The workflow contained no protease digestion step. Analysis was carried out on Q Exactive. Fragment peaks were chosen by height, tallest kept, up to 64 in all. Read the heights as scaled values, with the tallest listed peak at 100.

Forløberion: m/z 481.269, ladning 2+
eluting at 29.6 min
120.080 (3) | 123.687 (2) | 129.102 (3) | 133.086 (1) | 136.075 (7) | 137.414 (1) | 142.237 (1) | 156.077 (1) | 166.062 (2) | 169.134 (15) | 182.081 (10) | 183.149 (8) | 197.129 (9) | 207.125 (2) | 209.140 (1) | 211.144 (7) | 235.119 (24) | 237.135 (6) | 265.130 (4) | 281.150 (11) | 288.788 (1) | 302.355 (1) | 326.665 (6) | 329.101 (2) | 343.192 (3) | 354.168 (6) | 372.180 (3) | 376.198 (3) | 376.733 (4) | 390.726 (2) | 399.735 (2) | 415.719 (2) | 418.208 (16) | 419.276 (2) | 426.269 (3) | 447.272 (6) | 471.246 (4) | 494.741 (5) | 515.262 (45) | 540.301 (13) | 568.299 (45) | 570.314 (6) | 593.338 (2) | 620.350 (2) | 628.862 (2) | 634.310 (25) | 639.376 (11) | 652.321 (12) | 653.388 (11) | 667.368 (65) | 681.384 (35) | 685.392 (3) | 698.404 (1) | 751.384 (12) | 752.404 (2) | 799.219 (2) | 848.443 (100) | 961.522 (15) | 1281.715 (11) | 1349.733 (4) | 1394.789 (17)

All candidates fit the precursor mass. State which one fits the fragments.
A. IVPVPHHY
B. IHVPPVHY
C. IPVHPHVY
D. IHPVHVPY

Option C, IPVHPHVY. Matched b and y ions: 5 for A, 6 for B, 13 for C and 5 for D.

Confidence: 0.99
Matched peaks: [(136.075, "imm. Y"), (169.134, "int PV-CO"), (182.081, "y1"), (183.149, "a2"), (197.129, "int PV"), (207.125, "int HP-CO"), (209.140, "int VH-CO"), (211.144, "b2"), (235.119, "int HP"), (237.135, "int VH"), (281.150, "y2"), (326.665, "y5++"), (372.180, "int HPH"), (376.198, "y6++"), (390.726, "b7++"), (418.208, "y3"), (419.276, "a4"), (447.272, "b4"), (471.246, "int VHPH"), (515.262, "y4"), (568.299, "int PVHPH"), (652.321, "y5"), (653.388, "a6"), (667.368, "int PVHPHV"), (681.384, "b6"), (751.384, "y6"), (848.443, "y7"), (961.522, "precursor")]